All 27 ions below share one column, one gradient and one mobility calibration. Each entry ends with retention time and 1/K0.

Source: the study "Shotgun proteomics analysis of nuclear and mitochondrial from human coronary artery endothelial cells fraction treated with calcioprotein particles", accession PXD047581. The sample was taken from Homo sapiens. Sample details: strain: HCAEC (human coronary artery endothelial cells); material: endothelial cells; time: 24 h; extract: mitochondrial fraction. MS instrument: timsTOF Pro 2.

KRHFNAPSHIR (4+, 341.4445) RT 7.2 min; 1/K0 = 0.685
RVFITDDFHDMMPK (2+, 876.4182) RT 32.6 min; 1/K0 = 1.119
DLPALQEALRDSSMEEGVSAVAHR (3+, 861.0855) RT 41.0 min; 1/K0 = 1.086
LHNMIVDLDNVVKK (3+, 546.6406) RT 29.2 min; 1/K0 = 0.847
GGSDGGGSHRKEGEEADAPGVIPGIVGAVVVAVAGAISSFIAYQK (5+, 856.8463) RT 54.7 min; 1/K0 = 0.949
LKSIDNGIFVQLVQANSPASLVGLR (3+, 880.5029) RT 50.3 min; 1/K0 = 0.999
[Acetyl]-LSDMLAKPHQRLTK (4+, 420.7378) RT 33.2 min; 1/K0 = 0.781
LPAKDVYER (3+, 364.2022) RT 9.5 min; 1/K0 = 0.731
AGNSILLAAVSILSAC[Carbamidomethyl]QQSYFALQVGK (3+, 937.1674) RT 54.2 min; 1/K0 = 1.035
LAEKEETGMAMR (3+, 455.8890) RT 10.5 min; 1/K0 = 0.780
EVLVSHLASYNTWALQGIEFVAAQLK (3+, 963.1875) RT 52.9 min; 1/K0 = 1.172
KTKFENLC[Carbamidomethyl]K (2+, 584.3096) RT 7.6 min; 1/K0 = 0.889
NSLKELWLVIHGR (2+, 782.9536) RT 35.8 min; 1/K0 = 1.092
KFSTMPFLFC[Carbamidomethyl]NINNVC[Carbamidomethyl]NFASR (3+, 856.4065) RT 46.7 min; 1/K0 = 0.977
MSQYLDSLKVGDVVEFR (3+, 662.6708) RT 41.1 min; 1/K0 = 0.847
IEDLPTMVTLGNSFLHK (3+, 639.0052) RT 45.0 min; 1/K0 = 0.933
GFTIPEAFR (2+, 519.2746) RT 34.8 min; 1/K0 = 0.820
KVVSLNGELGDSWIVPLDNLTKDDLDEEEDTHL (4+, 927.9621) RT 49.7 min; 1/K0 = 0.959
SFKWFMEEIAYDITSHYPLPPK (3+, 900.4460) RT 51.7 min; 1/K0 = 1.107
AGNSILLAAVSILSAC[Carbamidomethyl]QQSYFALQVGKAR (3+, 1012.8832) RT 53.0 min; 1/K0 = 1.262
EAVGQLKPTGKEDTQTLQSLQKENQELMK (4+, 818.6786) RT 26.5 min; 1/K0 = 1.013
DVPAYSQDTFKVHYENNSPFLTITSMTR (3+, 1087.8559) RT 43.1 min; 1/K0 = 1.133
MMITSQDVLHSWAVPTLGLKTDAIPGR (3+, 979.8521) RT 46.7 min; 1/K0 = 1.199
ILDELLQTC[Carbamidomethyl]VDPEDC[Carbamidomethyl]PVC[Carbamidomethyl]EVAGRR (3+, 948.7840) RT 41.5 min; 1/K0 = 1.013
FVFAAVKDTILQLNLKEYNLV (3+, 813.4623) RT 51.4 min; 1/K0 = 1.020
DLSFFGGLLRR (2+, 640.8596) RT 44.5 min; 1/K0 = 0.973
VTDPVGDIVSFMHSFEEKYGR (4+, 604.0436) RT 51.4 min; 1/K0 = 0.896